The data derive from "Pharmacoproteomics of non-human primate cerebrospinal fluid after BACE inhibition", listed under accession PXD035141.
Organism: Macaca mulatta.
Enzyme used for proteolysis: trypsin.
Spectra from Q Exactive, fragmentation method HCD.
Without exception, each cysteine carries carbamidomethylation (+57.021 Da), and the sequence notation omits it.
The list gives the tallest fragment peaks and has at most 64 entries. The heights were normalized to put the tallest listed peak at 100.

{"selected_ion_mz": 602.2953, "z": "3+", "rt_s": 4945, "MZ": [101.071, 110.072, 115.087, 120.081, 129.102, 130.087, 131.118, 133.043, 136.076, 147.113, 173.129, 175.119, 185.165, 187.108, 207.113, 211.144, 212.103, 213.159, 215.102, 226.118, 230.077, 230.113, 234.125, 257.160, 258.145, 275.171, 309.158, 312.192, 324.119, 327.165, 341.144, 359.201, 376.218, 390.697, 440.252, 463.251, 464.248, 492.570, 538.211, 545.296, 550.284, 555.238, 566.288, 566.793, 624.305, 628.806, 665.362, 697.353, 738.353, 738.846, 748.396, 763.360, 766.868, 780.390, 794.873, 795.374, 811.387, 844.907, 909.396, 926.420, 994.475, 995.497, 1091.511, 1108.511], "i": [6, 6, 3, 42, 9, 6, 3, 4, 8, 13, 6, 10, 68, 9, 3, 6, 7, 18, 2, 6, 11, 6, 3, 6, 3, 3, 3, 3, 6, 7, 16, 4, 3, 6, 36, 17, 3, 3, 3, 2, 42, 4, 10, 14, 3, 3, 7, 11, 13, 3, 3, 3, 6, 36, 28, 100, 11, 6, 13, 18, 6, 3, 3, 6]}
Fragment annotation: 147.113 -> y1 +K | 275.171 -> y2 +Q | 376.218 -> y3 +T | 463.251 -> y4 +S | 550.284 -> y5 +S | 697.353 -> y6 +F | 811.387 -> y7 +N | 926.420 -> y8 +D | 211.144 -> b2 +LP | 312.192 -> b3 +T | 440.252 -> b4 +Q | 665.362 -> b6 +PQ | 780.390 -> b7 +D | 994.475 -> b9 +VD | 129.102 -> y1-H2O | 130.087 -> y1-NH3 | 257.160 -> y2-H2O | 258.145 -> y2-NH3 | 909.396 -> y8-NH3 | 763.360 -> b7-NH3 | 1091.511 -> b10-NH3 | 187.108 -> int(DV-CO) | 212.103 -> int(TQ-H2O) | 215.102 -> int(DV) | 226.118 -> int(QP) | 230.077 -> int(DN) | 230.113 -> int(TQ) | 309.158 -> int(PTQ-H2O) | 327.165 -> int(PTQ) | 341.144 -> int(PQD) | 555.238 -> int(PQDVD) | 101.071 -> imm. Q | 120.081 -> imm. F
Proposed sequence: LPTQPQDVDNFSSTQK, probability 99%
Modified residues: none
Precursor error: +0.1 ppm
Cleavages seen: 13 of 15
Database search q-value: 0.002
Observed mass: 1803.864 Da
Cleavage: one end was not made by the enzyme